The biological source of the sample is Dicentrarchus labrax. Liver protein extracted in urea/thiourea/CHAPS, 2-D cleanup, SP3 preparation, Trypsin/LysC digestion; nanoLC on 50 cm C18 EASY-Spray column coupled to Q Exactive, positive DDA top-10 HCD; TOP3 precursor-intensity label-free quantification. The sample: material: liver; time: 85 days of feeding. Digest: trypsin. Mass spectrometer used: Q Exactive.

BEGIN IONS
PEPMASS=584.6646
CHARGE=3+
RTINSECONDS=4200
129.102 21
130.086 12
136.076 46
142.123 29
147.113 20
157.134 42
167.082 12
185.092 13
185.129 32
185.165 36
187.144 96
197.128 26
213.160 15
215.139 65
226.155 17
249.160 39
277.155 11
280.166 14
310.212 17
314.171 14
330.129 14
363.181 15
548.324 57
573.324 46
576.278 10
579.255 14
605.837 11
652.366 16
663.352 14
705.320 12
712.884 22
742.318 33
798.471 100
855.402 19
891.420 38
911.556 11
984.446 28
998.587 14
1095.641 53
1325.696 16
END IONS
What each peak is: y1-H2O 129.102, y1-NH3 130.086, y1 147.113, int PS-H2O 167.082, int PS 185.092, int IV-CO 185.165, a2 187.144, b2-H2O 197.128, int IV 213.160, b2 215.139, int PK 226.155, b3-H2O 310.212, int VDD 330.129, y10^2+ 548.324, y5 573.324, y11^2+ 605.837, int PKPETV 652.366, y12^2+ 663.352, y13^2+ 712.884, y7 798.471, y8 911.556, y9 998.587, y10 1095.641, y12 1325.696
Peptide matches:
- ITIVDDPSLPKPETVK [firm]
Modified residues: none; Chemical formula: C79H134N18O26; Calculated mass: 1750.9717 Da; Cleavages seen: 10 of 15; Source protein: Asparagine--tRNA ligase, cytoplasmic (nars1, A0A8C4DRE7); Location: 123-138; Observed mass: 1750.972 Da; Residues whose order the peaks leave open: I1-T2, P10-K11, P12-V15